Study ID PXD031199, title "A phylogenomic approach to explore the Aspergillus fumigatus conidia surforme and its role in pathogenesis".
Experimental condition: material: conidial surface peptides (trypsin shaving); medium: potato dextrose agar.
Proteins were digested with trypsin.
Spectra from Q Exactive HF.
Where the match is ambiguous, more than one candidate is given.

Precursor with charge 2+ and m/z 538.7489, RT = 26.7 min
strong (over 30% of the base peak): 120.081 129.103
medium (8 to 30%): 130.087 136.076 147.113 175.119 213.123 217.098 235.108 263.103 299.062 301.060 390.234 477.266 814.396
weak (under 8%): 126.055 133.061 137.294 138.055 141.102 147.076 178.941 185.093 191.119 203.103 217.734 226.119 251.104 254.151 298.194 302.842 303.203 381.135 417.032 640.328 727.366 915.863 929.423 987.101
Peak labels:
y1 147.113
y3 303.203
y4 390.234
y5 477.266
y6 640.328
y7 727.366
y8 814.396
y9 929.423
b2 263.103
y1-H2O 129.103
y1-NH3 130.087
a2 235.108
int SY 251.104
imm(F) 120.081
imm(Y) 136.076
Proposed peptides:
* FDSSYSSGVK (0.99)
Modified residues: none
Molecular formula: C47H69N11O18
Calculated monoisotopic mass: 1075.4822 Da
Neutral mass: 1075.483 Da
Specificity: one end was not made by the enzyme
Residues the ladder does not order: G8-V9